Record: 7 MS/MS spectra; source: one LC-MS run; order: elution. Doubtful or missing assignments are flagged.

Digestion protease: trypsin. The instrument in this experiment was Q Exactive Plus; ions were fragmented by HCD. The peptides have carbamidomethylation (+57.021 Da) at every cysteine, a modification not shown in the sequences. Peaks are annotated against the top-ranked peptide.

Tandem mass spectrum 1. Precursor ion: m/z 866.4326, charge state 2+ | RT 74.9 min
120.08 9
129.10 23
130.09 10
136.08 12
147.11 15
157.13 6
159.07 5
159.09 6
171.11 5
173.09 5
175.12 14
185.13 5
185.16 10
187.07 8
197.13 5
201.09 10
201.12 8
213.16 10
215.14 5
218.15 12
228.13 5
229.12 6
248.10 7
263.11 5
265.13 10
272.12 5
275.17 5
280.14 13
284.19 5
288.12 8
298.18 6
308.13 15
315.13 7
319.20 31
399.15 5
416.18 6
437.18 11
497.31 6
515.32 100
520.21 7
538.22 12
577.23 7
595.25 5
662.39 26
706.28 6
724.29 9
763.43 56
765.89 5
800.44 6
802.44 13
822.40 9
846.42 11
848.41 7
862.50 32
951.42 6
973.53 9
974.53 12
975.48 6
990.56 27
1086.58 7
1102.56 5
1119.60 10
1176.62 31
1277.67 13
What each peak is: y1 +K (147.11), y2 +A (218.15), y3 +G (275.17), y8 (846.42), y9 +K (974.53), y10 +Q (1102.56), y14(2+) (765.89), b2 +AE (201.09), b3 +A (272.12), y1-18 (129.10), y1-17 (130.09), y2-17 (201.12), a2 (173.09)
Suggested sequence: AEAEDIQKQ(+0.98)LEEAGAK isolated at M+1 65%; or AEAEDIQ(+0.98)KQLEEAGAK isolated at M+1 10%

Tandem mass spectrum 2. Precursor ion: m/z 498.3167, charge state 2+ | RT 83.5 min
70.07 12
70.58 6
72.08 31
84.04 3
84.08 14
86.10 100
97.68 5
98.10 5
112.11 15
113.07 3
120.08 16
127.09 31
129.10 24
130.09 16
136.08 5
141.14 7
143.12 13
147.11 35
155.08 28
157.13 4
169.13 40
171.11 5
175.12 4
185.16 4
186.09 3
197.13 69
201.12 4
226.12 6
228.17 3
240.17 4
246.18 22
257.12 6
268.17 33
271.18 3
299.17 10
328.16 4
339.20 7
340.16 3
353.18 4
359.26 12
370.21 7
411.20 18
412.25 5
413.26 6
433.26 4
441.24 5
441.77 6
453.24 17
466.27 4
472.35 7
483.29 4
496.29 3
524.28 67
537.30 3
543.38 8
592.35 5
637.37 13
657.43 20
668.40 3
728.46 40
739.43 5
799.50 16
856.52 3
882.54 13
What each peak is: y1 +K (147.11), y2 +V (246.18), y3 +L (359.26), y4 +L (472.35), y5 +A (543.38), y6 +N (657.43), y7 +A (728.46), y8 +A (799.50), y9 +G (856.52), b2 +(+26.02)-LG (197.13), b3 +A (268.17), b4 +A (339.20), b5 +N (453.24), b6 +A (524.28), b7 +L (637.37), y1-18 (129.10), y1-17 (130.09), y2-18 (228.17), a1 (112.11), a2 (169.13), a3 (240.17), a6 (496.29), int(AN) (186.09), int(AAN) (257.12), int(NAL) (299.17), int(AANA) (328.16), int(ANAL) (370.21), int(NALL) (412.25), immonium V (72.08), immonium K-17 (84.08), immonium L/I (86.10)
Suggested sequence: (+26.02)-LGAANALLVK 85%

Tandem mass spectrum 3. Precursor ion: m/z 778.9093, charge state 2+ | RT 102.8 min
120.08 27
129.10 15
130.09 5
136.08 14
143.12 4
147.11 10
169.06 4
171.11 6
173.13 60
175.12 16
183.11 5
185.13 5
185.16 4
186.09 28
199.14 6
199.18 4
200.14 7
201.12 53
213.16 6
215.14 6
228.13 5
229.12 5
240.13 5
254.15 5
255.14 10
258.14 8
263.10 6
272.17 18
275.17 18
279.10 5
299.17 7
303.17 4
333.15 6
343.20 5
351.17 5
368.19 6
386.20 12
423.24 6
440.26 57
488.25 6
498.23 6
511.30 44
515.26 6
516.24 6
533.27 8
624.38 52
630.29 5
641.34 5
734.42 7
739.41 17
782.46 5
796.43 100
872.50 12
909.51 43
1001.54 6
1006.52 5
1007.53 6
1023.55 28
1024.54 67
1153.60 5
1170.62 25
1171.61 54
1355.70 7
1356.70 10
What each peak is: y1 +R (175.12), y2 +P (272.17), y3 +A (343.20), y4 +P (440.26), y5 +A (511.30), y6 +I (624.38), y7 +D (739.41), y8 +G (796.43), y9 +L (909.51), y10 +N(+0.98) (1024.54), y11 +F (1171.61), y13 +GQ (1356.70), b2 +SL (201.12), b3 +G (258.14), b4 +Q (386.20), b5 +F (533.27), y2-17 (255.14), y4-17 (423.24), y10-18 (1006.52), y11-18 (1153.60), y12-18(2+) (641.34), b2-18 (183.11), b3-18 (240.13), b4-18 (368.19), b5-18 (515.26), b5-17 (516.24), b6-18 (630.29), a2 (173.13), int(LG-28) (143.12), int(LG) (171.11), int(IA) (185.13), int(GQ) (186.09), int(N(+0.98)L) (229.12), int(FN(+0.98)) (263.10), int(LGQ) (299.17), int(GQF) (333.15), immonium F (120.08), y10-18 M+1 (1007.53)
Suggested sequence: SLGQFN(+0.98)LGDIAPAPR 65%; or SLGQFNLGDIAPAPR isolated at M+1 30%
The extra dalton could be deamidation or an isotope peak.

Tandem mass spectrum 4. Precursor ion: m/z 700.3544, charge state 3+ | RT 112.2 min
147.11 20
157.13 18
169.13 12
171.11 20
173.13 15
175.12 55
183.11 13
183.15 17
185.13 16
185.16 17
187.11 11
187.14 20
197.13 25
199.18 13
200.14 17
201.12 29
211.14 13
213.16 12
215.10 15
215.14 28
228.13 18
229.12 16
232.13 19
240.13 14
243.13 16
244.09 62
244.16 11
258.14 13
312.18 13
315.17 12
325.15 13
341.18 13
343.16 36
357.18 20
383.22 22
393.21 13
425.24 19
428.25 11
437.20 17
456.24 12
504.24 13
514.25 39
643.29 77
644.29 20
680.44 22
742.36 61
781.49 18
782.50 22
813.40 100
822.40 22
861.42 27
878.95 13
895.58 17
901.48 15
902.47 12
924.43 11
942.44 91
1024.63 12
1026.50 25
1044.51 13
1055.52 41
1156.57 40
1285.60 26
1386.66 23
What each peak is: y1 +R (175.12), y3 +AH (383.22), y4 +M (514.25), y5 +E (643.29), y6 +V (742.36), y7 +A (813.40), y8 +E (942.44), y9 +L (1055.52), y10 +T (1156.57), y11 +E (1285.60), y12 +T (1386.66), y15(2+) +GSL (822.40), y16(2+) +I (878.95), b2 +VN(+0.98) (215.10), b3 +Q (343.16), b4 +I (456.24), b10 (1044.51), y8-18 (924.43), b3-18 (325.15), b10-18 (1026.50), a2 (187.11), a3 (315.17), a4 (428.25), int(IG) (171.11), int(SL-28) (173.13), int(SL-18) (183.11), int(LT-28) (187.14), int(LT-18) (197.13), int(SL) (201.12), int(LT) (215.14), int(VE) (229.12), int(IGS-18) (240.13), int(LE) (243.13), int(N(+0.98)Q) (244.09), int(IGS) (258.14), int(N(+0.98)QI) (357.18)
Suggested sequence: VN(+0.98)QIGSLTETLEAVEMAHR 98%

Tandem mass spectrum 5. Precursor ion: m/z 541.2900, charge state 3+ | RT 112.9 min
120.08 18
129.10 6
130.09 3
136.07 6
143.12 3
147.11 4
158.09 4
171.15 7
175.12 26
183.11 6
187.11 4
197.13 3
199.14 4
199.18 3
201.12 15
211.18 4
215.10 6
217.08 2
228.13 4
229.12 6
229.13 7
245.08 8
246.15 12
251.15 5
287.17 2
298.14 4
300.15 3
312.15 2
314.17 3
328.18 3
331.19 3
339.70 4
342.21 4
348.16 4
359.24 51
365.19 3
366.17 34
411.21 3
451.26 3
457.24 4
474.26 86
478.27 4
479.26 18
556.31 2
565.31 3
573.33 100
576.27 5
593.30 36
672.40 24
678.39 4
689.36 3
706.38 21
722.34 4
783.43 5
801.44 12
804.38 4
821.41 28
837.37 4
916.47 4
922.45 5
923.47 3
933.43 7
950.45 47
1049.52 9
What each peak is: nothing assigned
Suggested sequence: unassigned

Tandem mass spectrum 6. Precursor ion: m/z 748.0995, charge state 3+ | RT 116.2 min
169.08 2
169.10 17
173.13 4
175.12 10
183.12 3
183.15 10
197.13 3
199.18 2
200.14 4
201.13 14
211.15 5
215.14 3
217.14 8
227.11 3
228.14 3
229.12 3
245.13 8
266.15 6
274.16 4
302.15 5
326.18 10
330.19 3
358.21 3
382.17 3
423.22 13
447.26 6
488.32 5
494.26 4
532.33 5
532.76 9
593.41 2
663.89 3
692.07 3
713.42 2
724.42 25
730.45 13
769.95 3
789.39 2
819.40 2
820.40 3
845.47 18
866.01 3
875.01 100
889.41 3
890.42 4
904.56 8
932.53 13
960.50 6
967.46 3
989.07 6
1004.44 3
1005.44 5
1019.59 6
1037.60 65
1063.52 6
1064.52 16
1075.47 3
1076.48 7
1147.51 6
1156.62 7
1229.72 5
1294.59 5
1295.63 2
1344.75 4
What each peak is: y4 (488.32), y6 +LE (730.45), y7 +D (845.47), y8 +D (960.50), y10 +PV (1156.62), y15(2+) (875.01), y16(2+) +D (932.53), y17(2+) +I (989.07), y18(2+) +P (1037.60), y18(3+) (692.07), y19(3+) +P (724.42), b5 (494.26), y3-17 (358.21), y6-17 (713.42), y15-18(2+) (866.01), int(PPID) (423.22), int(PVLLR(+14.02)) (593.41)
Suggested sequence: APPIDPVLLR(+14.02)PVDDLELTVR 30%

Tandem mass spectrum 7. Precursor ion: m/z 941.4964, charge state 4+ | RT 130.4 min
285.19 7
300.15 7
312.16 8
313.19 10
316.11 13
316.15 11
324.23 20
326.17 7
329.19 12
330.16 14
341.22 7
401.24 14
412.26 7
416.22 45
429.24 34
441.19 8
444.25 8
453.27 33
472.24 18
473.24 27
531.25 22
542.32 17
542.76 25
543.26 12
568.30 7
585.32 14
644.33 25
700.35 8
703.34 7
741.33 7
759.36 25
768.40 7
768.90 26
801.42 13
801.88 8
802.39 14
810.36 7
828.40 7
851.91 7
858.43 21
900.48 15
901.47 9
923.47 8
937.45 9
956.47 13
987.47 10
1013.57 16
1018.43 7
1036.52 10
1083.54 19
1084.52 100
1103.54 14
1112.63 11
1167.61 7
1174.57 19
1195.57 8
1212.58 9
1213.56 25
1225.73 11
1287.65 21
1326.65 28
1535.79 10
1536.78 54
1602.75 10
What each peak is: y3 +PGR (329.19), y4 +S (416.22), y5 +N(+0.98) (531.25), y6 +I (644.33), y7 +D (759.36), y8 +V (858.43), y9 +E (987.47), y10 +P (1084.52), y10(2+) (542.76), y11 +E (1213.56), y12 +I (1326.65), y14 +PI (1536.78), y14(2+) (768.90), b5 (472.24), b6 +L (585.32), b7 +D (700.35), b8 +Q (828.40), b9 +Q (956.47), b10 +F (1103.54), b11 +A (1174.57), b12 +L (1287.65), b15 +GEE (1602.75), a5 (444.25), int(LGE) (300.15), int(LAAG) (313.19), int(GEE) (316.11), int(ISD) (316.15), int(PII) (324.23), int(PEV) (326.17), int(AGLV) (341.22), int(PEVD) (441.19), int(PIIE) (453.27)
Suggested sequence: GISDVLDQQFALGEEVLAAGLVPIIEPEVDIN(+0.98)SPGR isolated at M+1 90%